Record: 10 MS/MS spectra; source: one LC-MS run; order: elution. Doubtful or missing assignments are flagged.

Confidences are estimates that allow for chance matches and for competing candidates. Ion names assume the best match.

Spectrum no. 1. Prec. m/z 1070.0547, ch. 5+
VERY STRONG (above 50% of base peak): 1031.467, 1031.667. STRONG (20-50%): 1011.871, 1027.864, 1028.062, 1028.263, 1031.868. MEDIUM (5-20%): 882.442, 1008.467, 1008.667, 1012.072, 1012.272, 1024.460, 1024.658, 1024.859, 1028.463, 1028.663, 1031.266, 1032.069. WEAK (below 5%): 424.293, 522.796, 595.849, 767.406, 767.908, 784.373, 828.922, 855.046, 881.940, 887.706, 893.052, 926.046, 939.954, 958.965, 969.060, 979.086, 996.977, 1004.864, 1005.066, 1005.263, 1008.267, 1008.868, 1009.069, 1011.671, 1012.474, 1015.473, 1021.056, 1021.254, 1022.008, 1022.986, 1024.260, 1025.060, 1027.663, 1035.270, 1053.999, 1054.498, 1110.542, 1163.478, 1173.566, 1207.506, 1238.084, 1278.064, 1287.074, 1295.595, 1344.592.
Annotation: 424.293 y3^2 +NK[TMT6plex]K[TMT6plex] | 595.849 y6^2 +NND | 767.406 y9^2 +NND | 881.940 y11^2 +ND | 522.796 b5^2 | 1278.064 y18-NH3^2 | 828.922 b11-H3PO4^2 | 767.908 y9^2 isotope | 882.442 y11^2 isotope
Matches:
1. [TMT6plex]-K[TMT6plex]NNNDSNLS[Phospho]NDEEEHS[Phospho]VDDEGS[Phospho]INNDNDNNDNNDNK[TMT6plex]K[TMT6plex] (25%)
2. [TMT6plex]-K[TMT6plex]NNNDS[Phospho]NLSNDEEEHS[Phospho]VDDEGS[Phospho]INNDNDNNDNNDNK[TMT6plex]K[TMT6plex] (25%)
3. another sequence or form (50%)
The site of the modification is ambiguous.

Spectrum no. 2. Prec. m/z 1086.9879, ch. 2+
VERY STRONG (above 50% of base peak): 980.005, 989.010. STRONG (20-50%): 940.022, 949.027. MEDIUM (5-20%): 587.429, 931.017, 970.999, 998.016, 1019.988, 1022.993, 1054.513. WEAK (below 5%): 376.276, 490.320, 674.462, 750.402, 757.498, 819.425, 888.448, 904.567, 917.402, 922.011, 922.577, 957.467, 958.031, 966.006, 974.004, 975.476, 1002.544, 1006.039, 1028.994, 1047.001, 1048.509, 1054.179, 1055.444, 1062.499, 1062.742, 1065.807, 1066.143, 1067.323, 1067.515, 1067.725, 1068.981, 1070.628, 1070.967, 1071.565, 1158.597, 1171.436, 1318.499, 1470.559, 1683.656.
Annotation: 376.276 y1 +K[TMT6plex] | 490.320 y2 +N | 750.402 y4 +ME | 917.402 y5 +S[Phospho] | 1171.436 y7 +S[Phospho]S | 1318.499 y8 +F | 587.429 b1 +[TMT6plex]-K[TMT6plex] | 674.462 b2 +S | 1002.544 b4 +T[Phospho]F | 1683.656 b9 | 819.425 y5-H3PO4 | 757.498 b3-H3PO4 | 904.567 b4-H3PO4 | 1071.565 b5-H3PO4 | 1158.597 b6-H3PO4
Matches:
1. [TMT6plex]-K[TMT6plex]ST[Phospho]FS[Phospho]SS[Phospho]MENK[TMT6plex] (60%)
2. [TMT6plex]-K[TMT6plex]ST[Phospho]FSS[Phospho]S[Phospho]MENK[TMT6plex] (25%)
3. another sequence or form (15%)
The site of the modification is ambiguous.

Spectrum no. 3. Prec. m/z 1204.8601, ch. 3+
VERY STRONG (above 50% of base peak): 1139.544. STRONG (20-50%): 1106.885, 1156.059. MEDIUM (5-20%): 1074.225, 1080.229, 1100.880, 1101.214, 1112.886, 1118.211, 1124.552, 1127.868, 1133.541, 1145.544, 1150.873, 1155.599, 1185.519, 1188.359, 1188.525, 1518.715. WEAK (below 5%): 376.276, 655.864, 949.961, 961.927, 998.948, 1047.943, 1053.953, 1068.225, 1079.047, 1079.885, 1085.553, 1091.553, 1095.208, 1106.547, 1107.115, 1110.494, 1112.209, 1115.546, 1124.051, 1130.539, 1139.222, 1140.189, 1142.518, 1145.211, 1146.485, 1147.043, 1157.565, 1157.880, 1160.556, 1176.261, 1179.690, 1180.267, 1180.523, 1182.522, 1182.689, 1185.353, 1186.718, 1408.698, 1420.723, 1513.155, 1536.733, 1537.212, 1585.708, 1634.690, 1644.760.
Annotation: 376.276 y1 +K[TMT6plex] | 1408.698 y7 | 1047.943 y12^2 | 1634.690 y19^2 | 1518.715 b8 | 961.927 b11^2 +M[Oxidation]QE | 655.864 y7-H3PO4^2 | 998.948 y12-H3PO4^2 | 1585.708 y19-H3PO4^2 | 1420.723 b8-H3PO4 | 1053.953 b13-H3PO4^2 | 1110.494 b14-H3PO4^2 | 1513.155 b18-H3PO4^2
Matches:
1. [TMT6plex]-DYS[Phospho]K[TMT6plex]EEIDM[Oxidation]QES[Phospho]DIS[Phospho]K[TMT6plex]NS[Phospho]NK[TMT6plex] (70%)
2. [TMT6plex]-DY[Phospho]SK[TMT6plex]EEIDM[Oxidation]QES[Phospho]DIS[Phospho]K[TMT6plex]NS[Phospho]NK[TMT6plex] (15%)
3. another sequence or form (15%)
The site of the modification is ambiguous.

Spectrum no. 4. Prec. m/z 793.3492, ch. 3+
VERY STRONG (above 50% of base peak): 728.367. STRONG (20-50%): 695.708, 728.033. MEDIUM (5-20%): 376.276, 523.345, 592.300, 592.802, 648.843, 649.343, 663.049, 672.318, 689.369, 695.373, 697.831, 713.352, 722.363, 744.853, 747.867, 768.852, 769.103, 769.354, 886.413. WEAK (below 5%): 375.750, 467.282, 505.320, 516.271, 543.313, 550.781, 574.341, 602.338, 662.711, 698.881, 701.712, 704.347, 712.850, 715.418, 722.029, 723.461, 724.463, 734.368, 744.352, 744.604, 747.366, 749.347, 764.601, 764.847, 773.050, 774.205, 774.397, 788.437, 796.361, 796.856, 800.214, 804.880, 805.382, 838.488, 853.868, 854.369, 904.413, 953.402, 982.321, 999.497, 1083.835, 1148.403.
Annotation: 376.276 y1 +K[TMT6plex] | 505.320 y2 +E | 672.318 y3 +S[Phospho] | 886.413 y5 +VD | 999.497 y6 +I | 375.750 b2^2 +[TMT6plex]-K[TMT6plex]Y | 516.271 b4^2 +S[Phospho]N | 796.361 b8^2 | 853.868 b9^2 +D | 574.341 y3-H3PO4 | 689.369 y4-H3PO4 | 788.437 y5-H3PO4 | 467.282 b4-H3PO4^2 | 550.781 b5-H3PO4^2 | 697.831 b7-H3PO4^2 | 747.366 b8-H3PO4^2 | 804.880 b9-H3PO4^2 | 747.867 b8-H3PO4^2 isotope | 796.856 b8^2 isotope | 805.382 b9-H3PO4^2 isotope | 854.369 b9^2 isotope
Matches:
1. [TMT6plex]-K[TMT6plex]YS[Phospho]NS[Phospho]T[Phospho]IVDS[Phospho]EK[TMT6plex] (95%)
Bonds covered: 8 of 11
Stretches of unproven order: K1-Y2, S3-N4, S5-T6

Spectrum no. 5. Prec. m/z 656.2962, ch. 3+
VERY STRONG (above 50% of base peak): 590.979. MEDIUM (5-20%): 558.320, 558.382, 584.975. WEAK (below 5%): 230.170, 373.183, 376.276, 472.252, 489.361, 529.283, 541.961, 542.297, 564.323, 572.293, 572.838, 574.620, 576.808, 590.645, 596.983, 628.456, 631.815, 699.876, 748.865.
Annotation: 542.297 b5^2 | 748.865 b8^2 +S[Phospho]FV | 373.183 y3-H3PO4 | 472.252 y4-H3PO4 | 572.293 y7-H3PO4^2 | 529.283 b3-H3PO4 | 576.808 b6-H3PO4^2 | 699.876 b8-H3PO4^2 | 230.170 whole tag
Matches:
1. [TMT6plex]-TES[Phospho]VK[TMT6plex]S[Phospho]FVS[Phospho]RE (45%)
2. [TMT6plex]-T[Phospho]ESVK[TMT6plex]S[Phospho]FVS[Phospho]RE (45%)
The site of the modification is ambiguous.

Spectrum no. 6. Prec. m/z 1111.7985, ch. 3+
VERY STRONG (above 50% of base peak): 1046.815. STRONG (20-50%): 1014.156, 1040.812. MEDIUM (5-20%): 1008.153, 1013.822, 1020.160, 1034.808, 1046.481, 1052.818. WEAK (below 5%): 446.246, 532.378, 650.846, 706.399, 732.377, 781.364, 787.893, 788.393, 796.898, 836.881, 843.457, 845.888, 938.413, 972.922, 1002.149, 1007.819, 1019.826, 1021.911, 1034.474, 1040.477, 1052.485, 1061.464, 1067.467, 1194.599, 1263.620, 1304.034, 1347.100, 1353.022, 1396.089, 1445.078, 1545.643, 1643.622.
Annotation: 532.378 y2 +RK[TMT6plex] | 781.364 y10^2 | 845.888 y11^2 +E | 446.246 b2 +[TMT6plex]-TD | 706.399 b4 +LF | 843.457 b5 +H | 1194.599 b8 +STY | 1643.622 b11 +S[Phospho]S[Phospho]D | 650.846 y9-H3PO4^2 | 732.377 y10-H3PO4^2 | 796.898 y11-H3PO4^2 | 836.881 y11-H2O^2 | 1263.620 b9-H3PO4 | 1545.643 b11-H3PO4
Matches:
1. [TMT6plex]-TDLFHSTYS[Phospho]S[Phospho]DEYNS[Phospho]EVQNDRK[TMT6plex] (60%)
2. [TMT6plex]-TDLFHS[Phospho]TYSS[Phospho]DEYNS[Phospho]EVQNDRK[TMT6plex] (15%)
3. another sequence or form (25%)
The site of the modification is ambiguous.

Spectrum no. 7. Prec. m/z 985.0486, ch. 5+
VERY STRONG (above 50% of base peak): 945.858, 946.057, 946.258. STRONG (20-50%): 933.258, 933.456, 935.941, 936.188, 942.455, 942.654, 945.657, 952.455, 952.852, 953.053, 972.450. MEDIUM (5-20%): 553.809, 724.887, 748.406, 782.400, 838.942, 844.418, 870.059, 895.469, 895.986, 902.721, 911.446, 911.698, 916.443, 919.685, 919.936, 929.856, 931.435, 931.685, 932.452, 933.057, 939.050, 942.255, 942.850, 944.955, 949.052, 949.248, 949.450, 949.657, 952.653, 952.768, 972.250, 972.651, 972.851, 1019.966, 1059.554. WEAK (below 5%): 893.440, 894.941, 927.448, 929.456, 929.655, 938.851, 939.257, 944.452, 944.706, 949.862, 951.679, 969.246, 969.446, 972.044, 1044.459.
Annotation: 748.406 y4 | 553.809 b6^2 | 724.887 b9^2 +IND | 782.400 b10^2 +D | 838.942 b11^2 +L | 1059.554 b15^2 | 844.418 b18^3 +M[Oxidation]HE | 893.440 b19^3 +F | 932.452 y6-H3PO4 | 972.044 prec-CH4SO^5 | 933.456 y6-H3PO4 isotope | 972.250 prec-CH4SO^5 isotope | 972.450 prec-CH4SO^5 2nd isotope | 972.651 prec-CH4SO^5 3rd isotope
Matches:
1. [TMT6plex]-K[TMT6plex]SETSDINDDLINVDM[Oxidation]HEFSNNEK[TMT6plex]DES[Phospho]S[Phospho]DENEK[TMT6plex] isolated at M+1 (50%)
2. [TMT6plex]-K[TMT6plex]SETSDINDDLINVDM[Oxidation]HEFS[Phospho]NNEK[TMT6plex]DESS[Phospho]DENEK[TMT6plex] isolated at M+1 (20%)
3. [TMT6plex]-K[TMT6plex]SETSDINDDLINVDM[Oxidation]HEFS[Phospho]NNEK[TMT6plex]DES[Phospho]SDENEK[TMT6plex] isolated at M+1 (5%)
4. another sequence or form (25%)
The site of the modification is ambiguous.

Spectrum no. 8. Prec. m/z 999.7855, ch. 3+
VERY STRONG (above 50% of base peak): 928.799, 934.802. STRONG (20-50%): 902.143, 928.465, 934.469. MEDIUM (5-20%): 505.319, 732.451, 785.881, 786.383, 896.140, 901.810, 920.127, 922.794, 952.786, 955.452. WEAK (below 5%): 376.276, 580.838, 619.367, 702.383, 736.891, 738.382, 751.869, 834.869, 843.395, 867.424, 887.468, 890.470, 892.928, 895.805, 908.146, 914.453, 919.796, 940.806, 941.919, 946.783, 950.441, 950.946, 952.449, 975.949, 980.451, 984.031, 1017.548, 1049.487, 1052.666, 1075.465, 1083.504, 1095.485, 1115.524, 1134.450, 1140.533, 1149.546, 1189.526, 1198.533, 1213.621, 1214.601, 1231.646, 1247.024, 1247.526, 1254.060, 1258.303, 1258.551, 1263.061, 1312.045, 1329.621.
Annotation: 376.276 y1 +K[TMT6plex] | 505.319 y2 +E | 834.869 y9^2 | 941.919 y11^2 +VD | 619.367 b3 +[TMT6plex]-EFI | 732.451 b4 +I | 1115.524 b7 +TS[Phospho]D | 1214.601 b8 +V | 1329.621 b9 +D | 1247.024 b16^2 | 580.838 y6-H3PO4^2 | 702.383 y8-H3PO4^2 | 785.881 y9-H3PO4^2 | 843.395 y10-H3PO4^2 | 892.928 y11-H3PO4^2 | 950.441 y12-H3PO4^2 | 1017.548 b7-H3PO4 | 1231.646 b9-H3PO4 | 1083.504 b14-H3PO4^2 | 786.383 y9-H3PO4^2 isotope | 950.946 y12-H3PO4^2 isotope | 1247.526 b16^2 isotope
Matches:
1. [TMT6plex]-EFIITS[Phospho]DVDS[Phospho]NEK[TMT6plex]S[Phospho]NDEK[TMT6plex] (55%)
2. [TMT6plex]-EFIIT[Phospho]SDVDS[Phospho]NEK[TMT6plex]S[Phospho]NDEK[TMT6plex] (30%)
The site of the modification is ambiguous.

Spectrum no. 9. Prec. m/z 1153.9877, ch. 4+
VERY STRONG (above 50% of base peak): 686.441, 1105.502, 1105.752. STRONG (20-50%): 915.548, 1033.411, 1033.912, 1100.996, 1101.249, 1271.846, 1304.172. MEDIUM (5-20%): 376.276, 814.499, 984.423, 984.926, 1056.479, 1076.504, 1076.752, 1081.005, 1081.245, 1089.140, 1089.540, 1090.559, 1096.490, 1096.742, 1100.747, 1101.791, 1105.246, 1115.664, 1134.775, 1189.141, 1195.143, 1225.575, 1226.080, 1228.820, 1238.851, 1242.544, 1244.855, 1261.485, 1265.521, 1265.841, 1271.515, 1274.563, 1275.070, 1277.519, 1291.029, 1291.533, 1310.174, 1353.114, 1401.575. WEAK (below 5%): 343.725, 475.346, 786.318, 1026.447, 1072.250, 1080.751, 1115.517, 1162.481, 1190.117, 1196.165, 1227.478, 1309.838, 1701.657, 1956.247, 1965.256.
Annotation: 376.276 y1 +K[TMT6plex] | 475.346 y2 +V | 686.441 y4 +PN | 343.725 y4^2 | 814.499 y5 +Q | 915.548 y6 +T | 1115.664 y8 +SI | 1274.563 y20^2 | 1033.411 b15^2 | 1291.029 b20^2 | 1309.838 b31^3 | 1225.575 y20-H3PO4^2 | 984.423 b15-H3PO4^2 | 984.926 b15-H3PO4^2 isotope | 1033.912 b15^2 isotope | 1226.080 y20-H3PO4^2 isotope | 1275.070 y20^2 isotope | 1291.533 b20^2 isotope | 1310.174 b31^3 isotope
Matches:
1. [TMT6plex]-NFDETS[Phospho]ETHAES[Phospho]ATRPFGVDGYS[Phospho]SES[Phospho]FSITQPNVK[TMT6plex] (10%)
2. [TMT6plex]-NFDET[Phospho]SETHAES[Phospho]ATRPFGVDGYS[Phospho]SES[Phospho]FSITQPNVK[TMT6plex] (5%)
3. [TMT6plex]-NFDET[Phospho]SETHAES[Phospho]ATRPFGVDGYSS[Phospho]ES[Phospho]FSITQPNVK[TMT6plex] (5%)
4. [TMT6plex]-NFDETSET[Phospho]HAES[Phospho]ATRPFGVDGYS[Phospho]SES[Phospho]FSITQPNVK[TMT6plex] (5%)
5. another sequence or form (75%)
The site of the modification is ambiguous.

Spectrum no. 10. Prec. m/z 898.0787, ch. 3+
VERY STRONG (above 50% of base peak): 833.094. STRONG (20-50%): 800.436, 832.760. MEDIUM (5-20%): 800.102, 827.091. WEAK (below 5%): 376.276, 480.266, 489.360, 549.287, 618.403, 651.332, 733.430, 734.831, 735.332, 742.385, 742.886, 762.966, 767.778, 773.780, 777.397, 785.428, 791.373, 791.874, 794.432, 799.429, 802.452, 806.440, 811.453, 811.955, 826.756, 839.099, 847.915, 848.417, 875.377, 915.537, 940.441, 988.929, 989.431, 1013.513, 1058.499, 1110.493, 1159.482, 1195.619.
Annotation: 376.276 y1 +K[TMT6plex] | 489.360 y2 +L | 618.403 y3 +E | 733.430 y4 +D | 1013.513 y6 +IS[Phospho] | 480.266 b2 +[TMT6plex]-SY | 875.377 b5 +S[Phospho]LD | 802.452 y5-H3PO4 | 915.537 y6-H3PO4 | 1195.619 y8-H3PO4 | 549.287 b3-H3PO4 | 777.397 b5-H3PO4 | 651.332 b7-H3PO4^2 | 734.831 b8-H3PO4^2 | 791.373 b9-H3PO4^2 | 847.915 b10-H3PO4^2 | 988.929 b12-H3PO4^2 | 735.332 b8-H3PO4^2 isotope | 791.874 b9-H3PO4^2 isotope | 848.417 b10-H3PO4^2 isotope | 989.431 b12-H3PO4^2 isotope
Matches:
1. [TMT6plex]-SYS[Phospho]LDS[Phospho]K[TMT6plex]S[Phospho]IIS[Phospho]DELK[TMT6plex] (85%)
2. [TMT6plex]-S[Phospho]YSLDS[Phospho]K[TMT6plex]S[Phospho]IIS[Phospho]DELK[TMT6plex] (5%)
The site of the modification is ambiguous.
Bonds covered: 7 of 14
Stretches of unproven order: S1-Y2, S3-D5, S6-I9, I10-S11

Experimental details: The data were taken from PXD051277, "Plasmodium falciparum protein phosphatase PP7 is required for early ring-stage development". The sample comes from Plasmodium falciparum 3D7. The study examines the role of the calcium-dependent phosphatase PP7 in asexual blood-stage Plasmodium falciparum using a rapamycin-inducible DiCre gene disruption line. Schizonts from vehicle (DMSO) and rapamycin-treated PP7-HA:loxP parasites (five replicates each) were pooled into one TMT10plex set for phosphoproteomics, so each run mixes both conditions. Saponin-lysed schizont pellets, urea lysis, LysC/trypsin digestion, TMT10plex labelling and pooling, SMOAC (TiO2 then Fe-NTA) phosphopeptide enrichment, basic reversed-phase fractionation; Orbitrap Eclipse with HCD MS2 or SPS-MS3 acquisition. The sample: strain: 3D7 DiCre PP7-HA:loxP; material: schizonts (saponin-lysed parasite pellet); medium: RPMI 1640 with Albumax II in human erythrocytes; extract: SMOAC phosphopeptide enrichment, basic reversed-phase fractionation; tmt channels: vehicle (DMSO) vs rapamycin-induced PP7 disruption, 5 each; fraction: fraction 4. enzyme=trypsin. Run on Orbitrap Eclipse, fragmented with CID.